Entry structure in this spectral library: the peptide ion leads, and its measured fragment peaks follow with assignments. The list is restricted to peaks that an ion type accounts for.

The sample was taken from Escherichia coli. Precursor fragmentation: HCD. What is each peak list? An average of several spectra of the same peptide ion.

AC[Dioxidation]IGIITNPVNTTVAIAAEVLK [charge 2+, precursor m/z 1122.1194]
260.197 -> 1346 (y2), 300.156 -> 748 (internal-AEV), 359.265 -> 962 (y3), 371.191 -> 846 (internal-AAEV)
488.309 -> 1090 (y4), 559.349 -> 2044 (y5), 612.339 -> 1326 (internal-PVNTTV), 630.381 -> 4281 (y6)
743.470 -> 1516 (y7), 814.503 -> 3663 (y8), 913.570 -> 1269 (y9), 1014.621 -> 1896 (y10)
1229.702 -> 2444 (y12), 1230.693 -> 2797 (y12 13C), 1425.828 -> 10000 (y14), 1539.859 -> 2433 (y15)
1640.917 -> 4899 (y16), 1754.012 -> 2484 (y17)
Match confidence: confident

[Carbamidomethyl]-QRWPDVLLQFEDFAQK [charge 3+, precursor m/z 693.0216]
147.114 -> 1274 (y1), 199.182 -> 939 (internal-LL-28), 213.089 -> 1149 (internal-PD), 215.104 -> 2142 (internal-DV)
227.177 -> 873 (internal-LL), 242.152 -> 1869 (internal-LQ), 257.162 -> 1175 (y2-18), 258.147 -> 2734 (y2-17)
263.105 -> 1345 (internal-DF), 275.172 -> 1562 (y2), 346.211 -> 2357 (y3), 361.674 -> 924 (b5-18(2+))
370.680 -> 906 (b5(2+)), 392.149 -> 1561 (internal-FED), 420.215 -> 1398 (b6(2+)), 493.281 -> 2629 (y4)
528.270 -> 945 (b3), 608.309 -> 2622 (y5), 723.326 -> 2998 (b5-17), 737.353 -> 3284 (y6)
740.353 -> 9033 (b5), 822.398 -> 2537 (b6-17), 839.422 -> 10000 (b6), 884.420 -> 6724 (y7)
924.505 -> 1740 (a7), 935.481 -> 1895 (b7-17), 952.508 -> 7920 (b7), 994.471 -> 1371 (y8-18)
995.457 -> 3308 (y8-17), 1012.479 -> 2415 (y8), 1037.593 -> 1335 (a8), 1065.593 -> 2365 (b8)
1125.568 -> 1946 (y9)
Match confidence: fairly confident
Not ruled out: QRWPD[Carbamidomethyl]VLLQFEDFAQK, doubtful

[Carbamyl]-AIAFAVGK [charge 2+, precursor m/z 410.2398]
72.082 -> 384 (immonium V), 86.098 -> 10000 (immonium L/I), 87.057 -> 1009 (a1), 115.051 -> 1693 (b1)
120.082 -> 359 (immonium F), 129.103 -> 676 (y1-18), 147.114 -> 363 (y1), 157.135 -> 3315 (internal-IA-28)
185.130 -> 1122 (internal-IA), 186.125 -> 364 (y2-18), 191.120 -> 335 (internal-AF-28), 200.141 -> 409 (a2)
204.135 -> 2118 (y2), 219.114 -> 974 (internal-AF), 228.136 -> 1766 (b2), 290.152 -> 1892 (internal-AFA)
299.174 -> 620 (b3), 303.205 -> 1444 (y3), 374.243 -> 1041 (y4), 389.219 -> 287 (internal-AFAV)
446.244 -> 215 (b4), 521.310 -> 869 (y5), 592.352 -> 2418 (y6), 705.432 -> 296 (y7)
Match confidence: confident

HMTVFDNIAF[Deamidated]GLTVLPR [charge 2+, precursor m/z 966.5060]
175.120 -> 2659 (y1), 183.149 -> 1051 (internal-LP-28), 185.128 -> 1016 (internal-IA), 185.165 -> 1394 (internal-VL-28)
201.124 -> 1142 (internal-TV), 211.144 -> 1130 (internal-LP), 213.160 -> 938 (internal-VL), 228.134 -> 1160 (internal-NI)
241.112 -> 1844 (a2), 269.107 -> 10000 (b2), 272.173 -> 2223 (y2), 370.155 -> 1919 (b3)
451.215 -> 1217 (b4-18), 469.223 -> 1670 (b4), 731.322 -> 1059 (b6), 755.485 -> 1359 (y7)
879.443 -> 1156 (b16(2+)), 903.552 -> 1708 (y8), 957.514 -> 3808 (precursor-18(2+)), 958.480 -> 1725 (b8)
959.468 -> 1087 (b8 13C), 974.595 -> 3386 (y9), 1087.665 -> 1189 (y10), 1201.718 -> 3469 (y11)
1316.737 -> 3371 (y12), 1463.811 -> 6213 (y13), 1562.877 -> 2703 (y14), 1645.910 -> 1494 (y15-18)
1663.927 -> 8979 (y15), 1794.974 -> 2094 (y16)
Match confidence: confident

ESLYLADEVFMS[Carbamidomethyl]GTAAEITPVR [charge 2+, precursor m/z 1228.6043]
175.119 -> 3302 (y1), 199.071 -> 1625 (b2-18), 217.081 -> 1862 (b2), 312.155 -> 8888 (b3-18)
330.166 -> 10000 (b3), 364.187 -> 2637 (internal-SLY), 371.240 -> 7524 (y3), 429.198 -> 1709 (internal-LADE)
463.219 -> 2258 (internal-YLAD), 465.234 -> 4366 (a4), 472.288 -> 5684 (y4), 475.218 -> 6142 (b4-18)
477.273 -> 1878 (internal-SLYL), 493.229 -> 7842 (b4), 578.319 -> 2953 (a5), 585.371 -> 3969 (y5)
588.304 -> 7075 (b5-18), 606.314 -> 3189 (b5), 659.339 -> 3664 (b6-18), 677.350 -> 2742 (b6)
714.417 -> 2539 (y6), 774.367 -> 2254 (b7-18), 785.452 -> 2533 (y7), 792.377 -> 3243 (b7)
856.491 -> 2729 (y8), 903.407 -> 2921 (b8-18), 921.418 -> 5087 (b8), 1002.484 -> 2196 (b9-18)
1014.561 -> 2374 (y10), 1020.487 -> 3367 (b9)
Match confidence: confident